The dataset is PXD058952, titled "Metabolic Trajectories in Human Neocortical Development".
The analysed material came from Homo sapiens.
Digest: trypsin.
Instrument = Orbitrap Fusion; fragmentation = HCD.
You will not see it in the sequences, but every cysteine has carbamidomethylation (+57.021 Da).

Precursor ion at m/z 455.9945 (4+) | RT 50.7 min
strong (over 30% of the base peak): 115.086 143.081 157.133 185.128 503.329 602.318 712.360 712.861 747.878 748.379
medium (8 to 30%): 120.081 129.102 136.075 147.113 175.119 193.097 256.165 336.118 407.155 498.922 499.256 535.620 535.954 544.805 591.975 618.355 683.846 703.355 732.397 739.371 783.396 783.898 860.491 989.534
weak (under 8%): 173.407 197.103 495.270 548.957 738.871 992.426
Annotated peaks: internal-AA-CO at 115.086, y1-H2O at 129.102, immonium Y at 136.075, internal-AA at 143.081, y1 at 147.113, a2 at 157.133, b2 at 185.128, b3 at 256.165, internal-GYD at 336.118, internal-AGYD at 407.155, y8^2 at 495.270, y13^3 at 498.922, y13^3 M+1 at 499.256, y4 at 503.329, y9^2 at 544.805, y10^2 at 602.318, y5 at 618.355, y11^2 at 683.846, y12-H2O^2 at 703.355, y12^2 at 712.360, y12^2 M+1 at 712.861, y6 at 732.397, y13-H2O^2 at 738.871, y13-NH3^2 at 739.371, y13^2 at 747.878, y13^2 M+1 at 748.379, y14^2 at 783.396, y14^2 M+1 at 783.898, y7 at 860.491, y8 at 989.534
Ranking:
#1 ALAAAGYDVEKNN[Deamidated]SRIK	0.95
PTMs: deamidation on N13
Elemental formula: C78H129N23O27
Calculated mass: 1819.9428 Da
Measured neutral mass: 1819.949 Da
Stretches of unproven order: A1-L2, S14-I16